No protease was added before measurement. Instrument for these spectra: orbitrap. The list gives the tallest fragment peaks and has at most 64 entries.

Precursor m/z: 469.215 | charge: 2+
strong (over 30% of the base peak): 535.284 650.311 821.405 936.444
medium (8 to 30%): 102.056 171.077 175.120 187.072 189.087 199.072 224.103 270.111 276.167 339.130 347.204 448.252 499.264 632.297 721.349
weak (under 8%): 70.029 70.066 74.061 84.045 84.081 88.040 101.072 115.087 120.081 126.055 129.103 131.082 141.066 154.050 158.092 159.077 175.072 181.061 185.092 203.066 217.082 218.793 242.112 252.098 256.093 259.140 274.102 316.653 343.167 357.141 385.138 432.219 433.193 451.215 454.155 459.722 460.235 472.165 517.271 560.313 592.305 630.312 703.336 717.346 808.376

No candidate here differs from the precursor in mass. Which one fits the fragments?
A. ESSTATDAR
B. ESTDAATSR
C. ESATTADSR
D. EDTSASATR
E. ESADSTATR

The answer is E. Matches (b and y ions) = 4 for A, 4 for B, 5 for C, 5 for D and 9 for E.

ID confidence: 99%
Marked peaks:
ion	m/z
immonium T	74.06
immonium E-H2O	84.05
immonium D	88.04
a1	102.06
int(SA-CO)	131.08
int(SA-H2O)	141.07
y1-NH3	158.09
int(SA)	159.08
int(DS-CO)	175.07
y1	175.12
int(AD)	187.07
a2	189.09
b2-H2O	199.07
int(DS)	203.07
b2	217.08
int(SAD-H2O)	256.09
y2-NH3	259.14
b3-H2O	270.11
int(SAD)	274.10
y2	276.17
y6-H2O++	316.65
y3	347.20
b4-H2O	385.14
y4	448.25
b5-H2O	472.17
y5-H2O	517.27
y5	535.28
y6-H2O	632.30
y6	650.31
y7-H2O	703.34
y7	721.35
y8	808.38